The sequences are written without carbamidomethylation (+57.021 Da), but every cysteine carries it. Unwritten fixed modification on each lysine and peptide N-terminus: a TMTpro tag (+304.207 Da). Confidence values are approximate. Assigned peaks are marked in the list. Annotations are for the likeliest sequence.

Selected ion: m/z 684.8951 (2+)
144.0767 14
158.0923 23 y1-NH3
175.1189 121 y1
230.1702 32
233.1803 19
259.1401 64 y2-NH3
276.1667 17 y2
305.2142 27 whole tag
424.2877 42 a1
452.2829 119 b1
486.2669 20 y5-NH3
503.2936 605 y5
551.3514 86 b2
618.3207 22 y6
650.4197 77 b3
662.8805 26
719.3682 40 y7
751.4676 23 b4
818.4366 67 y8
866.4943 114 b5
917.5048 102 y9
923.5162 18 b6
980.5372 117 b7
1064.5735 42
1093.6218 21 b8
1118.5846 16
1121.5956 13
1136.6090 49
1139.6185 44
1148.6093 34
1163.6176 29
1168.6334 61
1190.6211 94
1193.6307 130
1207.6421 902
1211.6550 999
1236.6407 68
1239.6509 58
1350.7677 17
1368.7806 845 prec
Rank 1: FVVTDGGITR 99%
Chemical formula: C55[13C]7H102N14[15N]2O18 | Share of listed intensity explained: 49% | Protein: Voltage-dependent calcium channel subunit alpha-2/delta-1 (Cacna2d1, P54290) | Protein positions: 721-730 | Protein's organism: Rattus norvegicus

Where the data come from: organism=Rattus norvegicus. Conditions of this sample: material: hippocampus; time: aged (70 weeks old at start); tmt mix: ethanol gavage and water gavage rats; fraction: 7. enzyme=trypsin. MS instrument: Q Exactive HF.